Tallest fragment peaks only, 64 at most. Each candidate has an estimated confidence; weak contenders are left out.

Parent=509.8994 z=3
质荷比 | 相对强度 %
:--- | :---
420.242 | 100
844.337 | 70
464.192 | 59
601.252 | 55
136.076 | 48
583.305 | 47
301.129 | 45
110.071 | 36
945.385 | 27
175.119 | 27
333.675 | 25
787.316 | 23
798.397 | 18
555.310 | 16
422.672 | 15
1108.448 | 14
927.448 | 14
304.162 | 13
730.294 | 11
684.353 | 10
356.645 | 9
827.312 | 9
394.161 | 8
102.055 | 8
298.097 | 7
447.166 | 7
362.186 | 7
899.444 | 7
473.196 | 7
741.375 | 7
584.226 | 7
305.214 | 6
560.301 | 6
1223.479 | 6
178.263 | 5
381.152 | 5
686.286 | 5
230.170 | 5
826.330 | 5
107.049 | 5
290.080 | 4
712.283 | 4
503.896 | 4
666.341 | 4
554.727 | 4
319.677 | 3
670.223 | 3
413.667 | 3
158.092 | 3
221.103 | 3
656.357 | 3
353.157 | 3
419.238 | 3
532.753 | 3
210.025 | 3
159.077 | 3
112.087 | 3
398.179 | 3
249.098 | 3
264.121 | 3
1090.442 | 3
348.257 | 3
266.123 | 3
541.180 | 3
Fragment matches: y1 +R = 175.12; y2 +E = 304.16; y3 +C[Carbamidomethyl] = 464.19; y4 +H = 601.25; y4^2 = 301.13; y5 +E = 730.29; y6 +G = 787.32; y6^2 = 394.16; y7 +G = 844.34; y7^2 = 422.67; y8 +T = 945.39; y8^2 = 473.20; y9 +Y = 1108.45; y9^2 = 554.73; b1 +[TMTpro]-D = 420.24; b2 +Y = 583.31; b3 +T = 684.35; b4 +G = 741.38; b5 +G = 798.40; b7^2 +EH = 532.75; y1-NH3 = 158.09; y3-NH3 = 447.17; y4-NH3 = 584.23; y5-H2O = 712.28; y5-H2O^2 = 356.65; y7-H2O = 826.33; y7-NH3 = 827.31; y7-H2O^2 = 413.67; y9-H2O = 1090.44; b3-H2O = 666.34; a2 = 555.31; a3 = 656.36; precursor-H2O^3 = 503.90; int TG = 159.08; int C[Carbamidomethyl]E = 290.08; int HC[Carbamidomethyl] = 298.10; int GGEH = 381.15; imm(E) = 102.06; imm(H) = 110.07; imm(R-NH3) = 112.09; imm(Y) = 136.08; intact tag = 305.21
Best hit: [TMTpro]-DYTGGEHC[Carbamidomethyl]ER
Chance of being right: 0.99
Modifications: a TMTpro tag on the N-terminus and carbamidomethylation on C8; Intensity explained: 86%; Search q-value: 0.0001; Order not fixed by the main ion series: none

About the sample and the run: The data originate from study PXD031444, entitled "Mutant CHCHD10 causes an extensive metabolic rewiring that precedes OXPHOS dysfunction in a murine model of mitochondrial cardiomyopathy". The sample analysed here came from Mus musculus. Sample details: material: heart. The proteins had been digested by trypsin. MS2 spectra: HCD, acquired on Orbitrap Fusion Lumos.